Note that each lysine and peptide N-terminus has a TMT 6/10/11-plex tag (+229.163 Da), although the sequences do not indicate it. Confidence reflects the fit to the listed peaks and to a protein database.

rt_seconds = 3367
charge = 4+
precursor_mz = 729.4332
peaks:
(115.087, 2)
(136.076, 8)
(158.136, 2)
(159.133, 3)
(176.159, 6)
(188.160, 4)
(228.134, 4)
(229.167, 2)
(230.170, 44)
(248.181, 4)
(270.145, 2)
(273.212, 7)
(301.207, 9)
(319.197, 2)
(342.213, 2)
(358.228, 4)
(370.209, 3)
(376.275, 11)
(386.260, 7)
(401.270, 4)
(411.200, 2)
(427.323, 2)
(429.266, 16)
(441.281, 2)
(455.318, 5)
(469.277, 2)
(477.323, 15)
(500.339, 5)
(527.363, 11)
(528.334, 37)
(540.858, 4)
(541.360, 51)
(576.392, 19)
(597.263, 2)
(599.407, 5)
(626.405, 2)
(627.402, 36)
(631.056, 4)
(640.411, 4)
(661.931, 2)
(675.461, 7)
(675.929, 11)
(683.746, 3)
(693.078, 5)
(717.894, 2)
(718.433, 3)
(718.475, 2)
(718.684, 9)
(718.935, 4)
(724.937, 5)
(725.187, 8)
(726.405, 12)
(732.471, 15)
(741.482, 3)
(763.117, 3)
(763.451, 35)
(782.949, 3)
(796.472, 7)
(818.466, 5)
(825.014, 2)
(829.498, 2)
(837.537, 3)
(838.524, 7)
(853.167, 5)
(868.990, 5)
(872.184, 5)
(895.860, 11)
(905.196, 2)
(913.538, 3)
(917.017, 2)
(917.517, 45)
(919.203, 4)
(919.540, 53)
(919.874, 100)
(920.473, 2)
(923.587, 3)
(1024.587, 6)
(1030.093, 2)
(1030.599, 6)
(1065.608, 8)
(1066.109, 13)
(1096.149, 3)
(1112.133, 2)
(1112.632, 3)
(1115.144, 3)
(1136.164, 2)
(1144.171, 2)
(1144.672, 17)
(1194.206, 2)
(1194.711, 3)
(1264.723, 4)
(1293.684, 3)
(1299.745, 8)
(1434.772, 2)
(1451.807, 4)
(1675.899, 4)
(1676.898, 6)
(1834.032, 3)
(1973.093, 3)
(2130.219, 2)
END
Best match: AGAVVPKPTALPSSRGEYVVTK
Certainty: 99%
Mods: only the fixed ones | Molecular formula: C124[13C]12H227N30[15N]3O36 | Precursor error: -7.6 ppm | Share of listed intensity explained: 62% | Bonds covered: 17 of 21 | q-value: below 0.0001 | Taxon: Equus caballus | Neutral mass: 2913.704 Da | Residues whose order the peaks leave open: P12-R15, G16-E17
Ion assignments: 136.076 (Y immonium); 228.134 (int. GAV); 230.170 (tag ion); 270.145 (int. PTA); 273.212 (a1); 301.207 (b1); 358.228 (b2); 376.275 (y1); 401.270 (a3); 427.323 (int. PK-28); 429.266 (b3); 455.318 (int. PK); 477.323 (y2); 500.339 (a4); 528.334 (b4); 541.360 (b7^2); 576.392 (y3); 599.407 (a5); 627.402 (b5); 631.056 (b15^3); 640.411 (b9^2); 675.461 (y4); 675.929 (b10^2); 693.078 (b17^3); 717.894 (y11-17^2); 724.937 (parent-18^4); 725.187 (parent-17^4); 726.405 (y11^2); 732.471 (b11^2); 763.451 (y17^3); 782.949 (y12^2); 796.472 (y18^3); 818.466 (y13^2); 829.498 (y19^3); 837.537 (int. PKPTAL); 838.524 (y5); 853.167 (y20^3); 868.990 (y14^2); 872.184 (y21^3); 917.517 (y15^2); 1024.587 (y7); 1030.599 (b17-17^2); 1096.149 (y16^2); 1112.133 (b18-17^2); 1112.632 (b18-17^2 M+1); 1136.164 (y17-17^2); 1144.672 (y17^2); 1194.206 (y18^2); 1194.711 (y18^2 M+1); 1434.772 (y11-17); 1451.807 (y11); 1834.032 (y15)

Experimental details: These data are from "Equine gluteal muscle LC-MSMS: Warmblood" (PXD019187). Species: Equus caballus. The study asks which molecular changes drive myofibrillar myopathy (MFM) in Warmblood horses. Gluteus medius biopsies from 5 MFM and 4 control Warmblood horses were profiled by TMT10 quantitative proteomics alongside a separate mRNA-seq dataset. The sample: strain: Warmblood; material: gluteus medius muscle; mixed groups: myofibrillar myopathy and control horses in one TMT10 set; extract: RIPA buffer protein extract, tryptic peptides. Proteolysis was carried out with trypsin. The mass spectrometer was Q Exactive HF.